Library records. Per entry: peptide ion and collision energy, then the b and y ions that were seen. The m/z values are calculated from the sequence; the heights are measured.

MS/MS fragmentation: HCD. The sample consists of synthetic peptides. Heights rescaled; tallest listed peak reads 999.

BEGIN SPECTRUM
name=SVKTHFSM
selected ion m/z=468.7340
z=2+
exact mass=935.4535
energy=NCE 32
750.360[999] = y6
553.309[619] = b5
237.090[599] = y2
150.058[490] = y1
187.108[300] = b2
394.208[270] = b7(2+)
521.218[230] = y4
375.684[210] = y6(2+)
622.265[200] = y5
277.158[140] = b5(2+)
350.692[130] = b6(2+)
700.378[130] = b6
384.159[90] = y3
425.218[90] = y7(2+)
416.250[60] = b4
787.410[60] = b7
315.203[30] = b3
849.429[30] = y7
END SPECTRUM

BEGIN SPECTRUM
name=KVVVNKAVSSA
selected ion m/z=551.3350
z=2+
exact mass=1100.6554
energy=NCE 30
874.499[999] = y9
775.431[425] = y8
228.171[351] = b2
264.119[333] = y3
676.362[315] = y7
838.551[315] = b8
973.568[315] = y10
327.239[296] = b3
177.087[278] = y2
426.307[185] = b4
739.482[130] = b7
419.779[111] = b8(2+)
506.811[111] = b10(2+)
562.320[111] = y6
925.583[111] = b9
463.295[92] = b9(2+)
540.350[74] = b5
668.445[74] = b6
363.187[55] = y4
370.245[55] = b7(2+)
434.225[37] = y5
437.753[37] = y9(2+)
END SPECTRUM

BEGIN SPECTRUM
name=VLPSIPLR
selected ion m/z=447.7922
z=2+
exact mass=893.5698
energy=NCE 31
682.425[999] = y6
341.716[889] = y6(2+)
585.372[400] = y5
385.256[380] = y3
498.340[160] = y4
213.160[120] = b2
175.119[50] = y1
END SPECTRUM

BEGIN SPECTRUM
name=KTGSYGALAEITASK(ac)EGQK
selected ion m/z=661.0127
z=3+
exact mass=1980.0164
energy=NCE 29
890.458[999] = y8
978.489[919] = b10
718.373[829] = y6
789.410[709] = y7
778.409[350] = b8
849.446[340] = b9
665.325[250] = b7
461.235[190] = y4
631.341[180] = y5
1003.542[170] = y9
332.193[160] = y3
1091.573[150] = b11
596.814[120] = b12(2+)
147.113[110] = y1
445.733[110] = y8(2+)
425.227[90] = b9(2+)
489.748[90] = b10(2+)
359.690[70] = y6(2+)
1132.584[70] = y10
389.708[60] = b8(2+)
395.209[60] = y7(2+)
502.275[50] = y9(2+)
632.333[50] = b13(2+)
1192.621[50] = b12
546.290[40] = b11(2+)
275.171[30] = y2
230.150[20] = b2
374.203[20] = b4
594.288[20] = b6
1203.622[20] = y11
1263.658[20] = b13
537.267[10] = b5
602.314[10] = y11(2+)
804.417[10] = y15(2+)
END SPECTRUM

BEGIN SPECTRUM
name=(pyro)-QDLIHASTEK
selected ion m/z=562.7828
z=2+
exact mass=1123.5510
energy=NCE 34
147.113[999] = y1
672.331[739] = y6
535.272[539] = y5
336.669[490] = y6(2+)
590.293[480] = b5
464.235[280] = y4
661.330[260] = b6
978.453[170] = b9
276.155[160] = y2
748.362[150] = b7
377.203[110] = y3
785.415[110] = y7
393.211[90] = y7(2+)
849.410[90] = b8
340.150[60] = b3
449.753[60] = y8(2+)
END SPECTRUM

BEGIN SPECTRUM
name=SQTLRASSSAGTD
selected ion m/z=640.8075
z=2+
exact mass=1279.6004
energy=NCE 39
216.098[999] = b2
235.092[880] = y2
1046.522[830] = b11
918.464[610] = b9
989.501[474] = b10
831.432[423] = b8
1065.517[423] = y11
134.045[373] = y1
586.331[373] = b5
317.146[339] = b3
744.400[220] = b7
964.469[135] = y10
292.114[119] = y3
657.368[102] = b6
851.385[102] = y9
END SPECTRUM

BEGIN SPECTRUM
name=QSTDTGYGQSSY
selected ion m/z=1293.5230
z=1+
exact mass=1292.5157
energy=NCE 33
216.098[999] = b2
182.081[687] = y1
432.173[624] = b4
269.113[562] = y2
356.145[562] = y3
704.289[562] = y6
753.305[562] = b7
810.326[562] = b8
541.225[500] = y5
590.242[500] = b6
862.358[437] = y8
938.385[375] = b9
484.204[312] = y4
533.220[312] = b5
761.310[312] = y7
1112.449[250] = b11
317.146[187] = b3
1025.417[125] = b10
END SPECTRUM

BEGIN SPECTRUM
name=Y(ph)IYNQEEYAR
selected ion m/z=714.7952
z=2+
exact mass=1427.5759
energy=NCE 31
1072.469[999] = y8
909.406[709] = y7
795.363[380] = y6
667.305[350] = y5
357.121[320] = b2
538.262[220] = y4
409.219[180] = y3
175.119[140] = y1
246.156[110] = y2
520.184[40] = b3
536.738[40] = y8(2+)
634.227[30] = b4
762.286[30] = b5
END SPECTRUM

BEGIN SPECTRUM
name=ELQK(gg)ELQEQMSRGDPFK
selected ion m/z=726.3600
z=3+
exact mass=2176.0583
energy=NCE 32
391.234[999] = y3
147.113[270] = y1
782.875[250] = y13(2+)
718.354[200] = y12(2+)
903.944[200] = y14(2+)
294.181[160] = y2
661.812[120] = y11(2+)
967.973[90] = y15(2+)
937.456[80] = y8
1194.557[70] = y10
371.193[60] = b3
1065.515[60] = y9
806.416[50] = y7
243.134[40] = b2
597.782[40] = y10(2+)
1435.700[40] = y12
613.330[30] = b4
719.383[30] = y6
893.923[30] = b14(2+)
1322.616[30] = y11
533.261[20] = y9(2+)
742.373[20] = b5
END SPECTRUM

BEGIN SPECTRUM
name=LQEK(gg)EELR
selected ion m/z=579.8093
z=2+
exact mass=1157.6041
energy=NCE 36
917.469[999] = y6
788.426[380] = y5
288.203[310] = y2
546.288[280] = y4
242.150[250] = b2
175.119[210] = y1
1045.527[170] = y7
417.246[160] = y3
371.193[40] = b3
394.717[30] = y5(2+)
END SPECTRUM

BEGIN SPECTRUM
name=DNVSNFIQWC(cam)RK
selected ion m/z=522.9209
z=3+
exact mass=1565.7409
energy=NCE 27
619.809[999] = y9(2+)
669.343[519] = y10(2+)
576.293[390] = y8(2+)
230.077[380] = b2
519.271[130] = y7(2+)
777.382[90] = y5
649.324[80] = y4
445.737[70] = y6(2+)
890.466[40] = y6
329.146[30] = b3
463.245[30] = y3
726.364[30] = y11(2+)
389.195[20] = y5(2+)
147.113[10] = y1
325.166[10] = y4(2+)
END SPECTRUM

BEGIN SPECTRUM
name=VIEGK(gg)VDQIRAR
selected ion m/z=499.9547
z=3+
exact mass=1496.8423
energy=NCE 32
643.352[999] = y10(2+)
578.831[360] = y9(2+)
699.894[250] = y11(2+)
213.160[70] = b2
322.204[70] = y5(2+)
550.320[40] = y8(2+)
175.119[30] = y1
429.251[30] = y7(2+)
379.717[20] = y6(2+)
246.156[10] = y2
758.427[10] = y6
END SPECTRUM